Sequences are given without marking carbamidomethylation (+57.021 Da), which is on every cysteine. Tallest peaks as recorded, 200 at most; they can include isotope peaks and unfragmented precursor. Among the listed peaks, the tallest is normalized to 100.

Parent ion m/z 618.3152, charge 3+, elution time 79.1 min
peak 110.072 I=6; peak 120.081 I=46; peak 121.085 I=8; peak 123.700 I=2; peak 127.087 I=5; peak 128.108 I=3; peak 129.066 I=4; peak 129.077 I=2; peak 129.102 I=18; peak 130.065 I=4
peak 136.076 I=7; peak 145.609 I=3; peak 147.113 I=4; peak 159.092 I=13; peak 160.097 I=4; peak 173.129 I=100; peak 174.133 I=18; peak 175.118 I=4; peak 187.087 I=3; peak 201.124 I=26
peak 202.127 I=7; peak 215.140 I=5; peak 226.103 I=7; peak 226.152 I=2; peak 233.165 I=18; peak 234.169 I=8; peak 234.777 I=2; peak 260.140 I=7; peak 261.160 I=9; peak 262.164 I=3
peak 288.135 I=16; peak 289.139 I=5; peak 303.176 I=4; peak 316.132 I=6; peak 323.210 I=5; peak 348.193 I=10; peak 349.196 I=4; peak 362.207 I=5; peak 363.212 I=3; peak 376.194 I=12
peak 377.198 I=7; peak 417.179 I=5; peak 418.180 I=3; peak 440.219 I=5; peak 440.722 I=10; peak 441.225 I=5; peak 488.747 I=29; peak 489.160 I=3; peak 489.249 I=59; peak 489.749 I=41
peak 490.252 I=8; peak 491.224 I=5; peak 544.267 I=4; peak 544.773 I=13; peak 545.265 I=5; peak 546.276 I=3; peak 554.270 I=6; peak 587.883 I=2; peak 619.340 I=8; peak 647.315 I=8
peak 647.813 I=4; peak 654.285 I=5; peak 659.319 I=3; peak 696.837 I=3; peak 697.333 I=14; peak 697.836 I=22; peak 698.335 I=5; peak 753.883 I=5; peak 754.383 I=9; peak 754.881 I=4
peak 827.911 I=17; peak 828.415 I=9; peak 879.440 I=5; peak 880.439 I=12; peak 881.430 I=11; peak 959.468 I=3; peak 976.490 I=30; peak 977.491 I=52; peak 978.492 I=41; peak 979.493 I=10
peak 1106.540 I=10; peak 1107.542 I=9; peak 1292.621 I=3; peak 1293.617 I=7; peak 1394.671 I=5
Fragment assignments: 120.08 F immonium, 121.09 F immonium 13C, 136.08 Y immonium, 159.09 W immonium, 160.10 W immonium 13C, 173.13 a2, 174.13 a2 13C, 175.12 y1, 201.12 b2, 202.13 b2 13C, 215.14 int LT, 233.17 int IF-CO, 260.14 int TW-CO, 261.16 int IF, 262.16 int IF 13C, 288.14 int TW, 289.14 int TW 13C, 316.13 int WE, 323.21 int PPK, 348.19 b3, 349.20 b3 13C, 362.21 int FLT, 363.21 int FLT 13C, 376.19 y4, 377.20 y4 13C, 417.18 int TWE, 418.18 int TWE 13C, 440.22 y8(2+), 488.75 y9(2+), 491.22 y5, 544.27 y10-H2O(2+), 654.29 y6, 696.84 y12(2+), 879.44 y8, 959.47 y9-NH3, 976.49 y9
Rank 1: SIFLTWEPPKYDGGSR
Probability: 99%
Alternative assignments: n/a
Modified residues: none | Formula: C86H125N21O25 | Error: +4.4 ppm | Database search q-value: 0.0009 | Organism: Pogona vitticeps | Stretches of unproven order: S1-I2, T5-E7, P9-K10, G13-S15

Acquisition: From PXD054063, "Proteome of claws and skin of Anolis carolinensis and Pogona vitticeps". Species in the dataset: Anolis carolinensis and Pogona vitticeps. Sample conditions: material: back skin. Digestion protease: trypsin. How were the spectra acquired? On Orbitrap Exploris 480, using HCD.